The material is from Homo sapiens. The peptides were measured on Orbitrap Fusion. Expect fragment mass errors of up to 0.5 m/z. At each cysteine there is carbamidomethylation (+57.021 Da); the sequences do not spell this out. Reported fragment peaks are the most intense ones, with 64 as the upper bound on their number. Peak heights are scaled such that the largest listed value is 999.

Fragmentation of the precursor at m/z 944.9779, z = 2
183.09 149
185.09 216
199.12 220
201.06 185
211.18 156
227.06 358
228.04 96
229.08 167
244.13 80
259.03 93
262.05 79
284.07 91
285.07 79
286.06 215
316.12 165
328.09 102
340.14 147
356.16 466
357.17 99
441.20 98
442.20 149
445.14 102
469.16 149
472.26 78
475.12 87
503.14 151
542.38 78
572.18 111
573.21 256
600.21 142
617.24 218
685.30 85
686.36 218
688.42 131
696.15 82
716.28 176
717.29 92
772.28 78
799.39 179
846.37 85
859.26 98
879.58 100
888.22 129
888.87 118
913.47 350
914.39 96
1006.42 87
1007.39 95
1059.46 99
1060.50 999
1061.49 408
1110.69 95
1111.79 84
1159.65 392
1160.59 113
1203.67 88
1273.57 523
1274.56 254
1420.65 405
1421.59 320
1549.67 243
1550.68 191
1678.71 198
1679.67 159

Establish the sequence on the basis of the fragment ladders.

The precursor appears at m/z 944.9779 with charge 2+; its neutral mass is 1887.941 Da.

From the C-terminus, the y series, with water plus one proton (19.018) as its origin:
y? 185.09: +166.07 = an open gap
y? 316.12: +131.03 = M
y? 445.14: +129.02 = E
y? 573.21: +128.07 = K/Q
y? 686.36: +113.15 = L/I
y? 799.39: +113.03 = L/I
y? 913.47: +114.08 = N
y? 1060.50: +147.03 = F
y? 1159.65: +99.15 = V
y? 1273.57: +113.92 = N
y? 1420.65: +147.08 = F
y? 1549.67: +129.02 = E
y? 1678.71: +129.04 = E
How far from the last y ion to MH+? 210.24 = a gap that may be L/I + P (this step gives no order)

b series, read from the N-terminus, beginning at a proton (1.007):
b2 211.18: +210.17 = a gap that may be L/I + P (this step gives no order)
b3 340.14: +128.96 = E
b4 469.16: +129.02 = E
b? 1203.67: +734.51 = an open gap

Partial sequence: (210.17 Da)EEFNVFNLL(K/Q)EM(166.07 Da). I and L are not distinguished.

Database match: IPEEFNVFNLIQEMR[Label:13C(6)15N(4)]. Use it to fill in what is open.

The gap of 210.17 is IP, calculated 210.137.
The gap of 166.07 is R[Label:13C(6)15N(4)], calculated 166.109.
Whole peptide: calculated 1887.943 Da, measured 1887.941.

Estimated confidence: confident
Fragment annotation: a2 = 183.09, y1 = 185.09, b2 = 211.18, y2 = 316.12, b3 = 340.14, a4 = 441.20, y3 = 445.14, b4 = 469.16, y4 = 573.21, y5 = 686.36, y6 = 799.39, y14-H2O(2+) = 879.58, y14(2+) = 888.87, y7 = 913.47, y7 M+1 = 914.39, y8 = 1060.50, y8 M+1 = 1061.49, y9 = 1159.65, y9 M+1 = 1160.59, b10 = 1203.67, y10 = 1273.57, y10 M+1 = 1274.56, y11 = 1420.65, y11 M+1 = 1421.59, y12 = 1549.67, y12 M+1 = 1550.68, y13 = 1678.71, y13 M+1 = 1679.67